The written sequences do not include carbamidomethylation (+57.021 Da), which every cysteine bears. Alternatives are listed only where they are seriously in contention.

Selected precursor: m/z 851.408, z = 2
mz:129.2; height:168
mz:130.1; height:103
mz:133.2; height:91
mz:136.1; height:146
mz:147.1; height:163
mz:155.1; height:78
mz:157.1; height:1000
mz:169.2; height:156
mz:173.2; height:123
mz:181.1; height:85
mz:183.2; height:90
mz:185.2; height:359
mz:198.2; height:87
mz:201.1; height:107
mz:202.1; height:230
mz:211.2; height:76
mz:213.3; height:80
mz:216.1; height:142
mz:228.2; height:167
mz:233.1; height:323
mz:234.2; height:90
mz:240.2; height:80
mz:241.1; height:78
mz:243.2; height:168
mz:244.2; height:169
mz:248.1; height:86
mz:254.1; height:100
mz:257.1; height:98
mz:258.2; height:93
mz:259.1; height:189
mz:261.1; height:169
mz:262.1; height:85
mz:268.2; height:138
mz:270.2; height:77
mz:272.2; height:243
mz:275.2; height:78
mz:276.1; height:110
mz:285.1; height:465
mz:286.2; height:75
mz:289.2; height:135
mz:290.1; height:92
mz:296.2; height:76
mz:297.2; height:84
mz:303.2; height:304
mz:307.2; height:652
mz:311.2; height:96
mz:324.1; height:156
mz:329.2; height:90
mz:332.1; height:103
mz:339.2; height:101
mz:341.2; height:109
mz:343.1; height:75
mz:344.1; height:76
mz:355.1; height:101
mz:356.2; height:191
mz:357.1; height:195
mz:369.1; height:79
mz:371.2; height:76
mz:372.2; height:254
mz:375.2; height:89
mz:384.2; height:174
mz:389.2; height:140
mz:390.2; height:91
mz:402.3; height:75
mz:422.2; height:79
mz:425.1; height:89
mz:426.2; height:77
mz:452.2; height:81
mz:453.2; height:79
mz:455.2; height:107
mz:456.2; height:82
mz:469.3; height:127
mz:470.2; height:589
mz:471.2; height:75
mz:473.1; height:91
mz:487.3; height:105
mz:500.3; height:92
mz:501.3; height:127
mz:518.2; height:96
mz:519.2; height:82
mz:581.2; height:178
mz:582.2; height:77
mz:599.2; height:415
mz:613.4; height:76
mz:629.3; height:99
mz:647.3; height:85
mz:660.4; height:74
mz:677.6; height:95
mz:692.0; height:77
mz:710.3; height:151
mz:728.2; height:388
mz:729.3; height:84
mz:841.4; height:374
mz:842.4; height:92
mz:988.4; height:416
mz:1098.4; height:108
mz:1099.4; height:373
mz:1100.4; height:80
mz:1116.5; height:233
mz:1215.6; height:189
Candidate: AISNTVQFLEEYCK, 0.99
Modified residues: only the fixed ones
Bond coverage: 11 of 13
Order not shown by the fragments: A1-I2, N4-T5
Fragment matches: y1 147.1 | y2 307.2 | y3 470.2 | y4 599.2 | y5 728.2 | y6 841.4 | y7 988.4 | y8 1116.5 | y9 1215.6 | b2 185.2 | b3 272.2 | b5 487.3 | y1-H2O 129.2 | y2-H2O 289.2 | y3-H2O 452.2 | y5-H2O 710.3 | b3-H2O 254.1 | b4-NH3 369.1 | b5-H2O 469.3 | a2 157.1 | a3 244.2 | imm. Y 136.1 | y3 iso1 471.2 | y5 iso1 729.3

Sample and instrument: Sample from Homo sapiens. Protein digestion was performed with trypsin. The fragmentation method was HCD, and the measurements were made on Q Exactive HF. Fragment masses are of low resolution, good to about 0.5 m/z.